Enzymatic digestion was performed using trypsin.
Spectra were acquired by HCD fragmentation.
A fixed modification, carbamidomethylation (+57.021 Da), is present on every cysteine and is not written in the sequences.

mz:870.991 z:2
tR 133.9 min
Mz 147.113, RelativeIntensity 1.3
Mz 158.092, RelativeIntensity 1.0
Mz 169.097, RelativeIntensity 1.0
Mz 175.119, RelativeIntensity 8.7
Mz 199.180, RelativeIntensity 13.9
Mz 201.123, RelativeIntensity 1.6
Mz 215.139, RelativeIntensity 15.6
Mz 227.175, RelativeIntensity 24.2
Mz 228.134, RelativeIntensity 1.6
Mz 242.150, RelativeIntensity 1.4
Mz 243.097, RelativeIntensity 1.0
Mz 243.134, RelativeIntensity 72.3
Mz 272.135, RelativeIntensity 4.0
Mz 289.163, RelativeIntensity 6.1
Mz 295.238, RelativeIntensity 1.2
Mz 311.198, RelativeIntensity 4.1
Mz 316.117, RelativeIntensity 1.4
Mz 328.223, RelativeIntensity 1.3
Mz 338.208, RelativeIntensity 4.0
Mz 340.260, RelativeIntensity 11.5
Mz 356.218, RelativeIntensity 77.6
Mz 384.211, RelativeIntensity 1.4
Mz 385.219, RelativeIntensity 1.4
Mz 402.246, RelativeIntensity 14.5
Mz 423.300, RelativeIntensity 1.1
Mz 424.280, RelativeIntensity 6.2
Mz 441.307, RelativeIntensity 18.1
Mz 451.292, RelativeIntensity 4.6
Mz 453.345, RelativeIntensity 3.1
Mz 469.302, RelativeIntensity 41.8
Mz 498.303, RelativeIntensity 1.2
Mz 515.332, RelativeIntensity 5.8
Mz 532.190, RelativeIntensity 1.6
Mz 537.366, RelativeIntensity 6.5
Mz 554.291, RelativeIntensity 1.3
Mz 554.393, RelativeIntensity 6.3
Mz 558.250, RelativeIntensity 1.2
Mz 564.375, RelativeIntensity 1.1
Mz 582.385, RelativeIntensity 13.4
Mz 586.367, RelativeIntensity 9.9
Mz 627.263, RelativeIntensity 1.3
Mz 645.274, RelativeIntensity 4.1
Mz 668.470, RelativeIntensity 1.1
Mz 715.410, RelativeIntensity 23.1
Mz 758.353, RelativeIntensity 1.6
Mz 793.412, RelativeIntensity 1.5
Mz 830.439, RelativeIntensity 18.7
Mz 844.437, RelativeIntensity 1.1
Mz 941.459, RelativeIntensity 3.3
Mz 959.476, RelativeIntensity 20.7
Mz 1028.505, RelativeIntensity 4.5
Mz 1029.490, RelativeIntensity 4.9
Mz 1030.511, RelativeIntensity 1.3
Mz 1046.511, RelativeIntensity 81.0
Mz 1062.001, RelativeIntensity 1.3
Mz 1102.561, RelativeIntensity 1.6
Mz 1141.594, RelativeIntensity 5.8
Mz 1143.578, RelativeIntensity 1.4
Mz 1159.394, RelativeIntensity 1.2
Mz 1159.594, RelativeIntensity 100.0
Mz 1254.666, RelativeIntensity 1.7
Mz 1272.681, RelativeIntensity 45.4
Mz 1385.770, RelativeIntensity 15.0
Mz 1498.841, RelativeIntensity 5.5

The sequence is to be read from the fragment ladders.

From precursor m/z 870.991 and charge 2+, the neutral mass comes to 1739.967 Da.

The y series goes from the C-terminus, and its starting value is water plus a proton (19.018):
y1 175.119: +156.101 = R
y2 289.163: +114.044 = N
y3 402.246: +113.083 = L/I
y4 515.332: +113.086 = L/I
y5 586.367: +71.035 = A
y6 715.410: +129.043 = E
y7 830.439: +115.029 = D
y8 959.476: +129.037 = E
y9 1046.511: +87.035 = S
y10 1159.594: +113.083 = L/I
y11 1272.681: +113.087 = L/I
y12 1385.770: +113.089 = L/I
y13 1498.841: +113.071 = L/I
Gap from the last y ion to MH+: 242.13 = a gap (could be E + L/I, or K + N, in either order)

Stepping through the b ions from the N-terminus, beginning from a proton (1.007):
b2 243.134: +242.127 = a gap (could be E + L/I, or K + N, in either order)
b3 356.218: +113.084 = L/I
b4 469.302: +113.084 = L/I
b5 582.385: +113.083 = L/I

From these steps alone: {242.127}LLLLSEDEALLNR. L is written for L/I.

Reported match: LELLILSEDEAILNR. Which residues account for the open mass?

Gap 242.127 -> LE (242.127)
Total: 1739.967 Da calculated, 1739.967 Da from the precursor.

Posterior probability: 99%
Labelled peaks: y1-17 (158.092), y1 (175.119), LL-28 internal (199.180), LS internal (201.123), a2 (215.139), LL internal (227.175), LN internal (228.134), b2 (243.134), y2-17 (272.135), y2 (289.163), DEA internal (316.117), a3 (328.223), b3-18 (338.208), LLI internal (340.260), b3 (356.218), y3-17 (385.219), y3 (402.246), a4 (441.307), b4-18 (451.292), LLIL internal (453.345), b4 (469.302), y4-17 (498.303), y4 (515.332), a5 (554.393), b5-18 (564.375), b5 (582.385), y5 (586.367), y6 (715.410), y7 (830.439), y8-18 (941.459), y8 (959.476), y9-18 (1028.505), y9-17 (1029.490), y9 (1046.511), y10-18 (1141.594), y10 (1159.594), y11-18 (1254.666), y11 (1272.681), y12 (1385.770), y13 (1498.841)